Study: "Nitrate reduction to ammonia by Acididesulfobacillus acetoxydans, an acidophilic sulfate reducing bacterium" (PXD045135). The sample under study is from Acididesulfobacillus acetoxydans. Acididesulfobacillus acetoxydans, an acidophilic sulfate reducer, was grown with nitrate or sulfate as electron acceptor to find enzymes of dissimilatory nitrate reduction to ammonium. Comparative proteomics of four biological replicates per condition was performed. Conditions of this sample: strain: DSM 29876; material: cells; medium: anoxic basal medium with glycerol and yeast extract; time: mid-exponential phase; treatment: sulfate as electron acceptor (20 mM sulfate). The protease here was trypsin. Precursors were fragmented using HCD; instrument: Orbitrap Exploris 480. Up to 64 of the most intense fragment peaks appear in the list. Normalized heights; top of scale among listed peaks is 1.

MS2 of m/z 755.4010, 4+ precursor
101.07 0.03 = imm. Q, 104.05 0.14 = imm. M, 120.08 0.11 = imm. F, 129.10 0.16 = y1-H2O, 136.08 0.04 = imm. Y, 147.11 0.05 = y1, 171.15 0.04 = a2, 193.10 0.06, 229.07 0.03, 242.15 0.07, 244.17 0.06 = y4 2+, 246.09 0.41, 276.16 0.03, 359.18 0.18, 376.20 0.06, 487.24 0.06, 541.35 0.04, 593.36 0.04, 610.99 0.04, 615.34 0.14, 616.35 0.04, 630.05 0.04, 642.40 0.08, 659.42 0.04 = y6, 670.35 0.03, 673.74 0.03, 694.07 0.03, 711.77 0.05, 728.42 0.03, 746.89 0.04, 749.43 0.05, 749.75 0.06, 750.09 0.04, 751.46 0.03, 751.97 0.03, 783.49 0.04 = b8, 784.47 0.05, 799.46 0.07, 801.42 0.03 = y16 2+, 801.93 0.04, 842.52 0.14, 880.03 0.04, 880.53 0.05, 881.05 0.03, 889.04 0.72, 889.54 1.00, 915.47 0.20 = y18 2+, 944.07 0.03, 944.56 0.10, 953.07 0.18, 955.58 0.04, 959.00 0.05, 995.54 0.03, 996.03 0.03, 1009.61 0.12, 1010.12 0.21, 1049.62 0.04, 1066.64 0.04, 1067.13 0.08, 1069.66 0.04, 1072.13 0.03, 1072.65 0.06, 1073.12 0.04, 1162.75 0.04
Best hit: VVKGQGLTFATSPMGADHTAGYAVTANILK - 60%
Measured neutral mass: 3017.575 Da
Apparently also in the isolation window: MNIQPLGDRVVIKALPLEEK [z=3] - b2 = 246.09, y2 = 276.16, b3 = 359.18, b4 = 487.24, y5 = 615.34, y7 = 799.46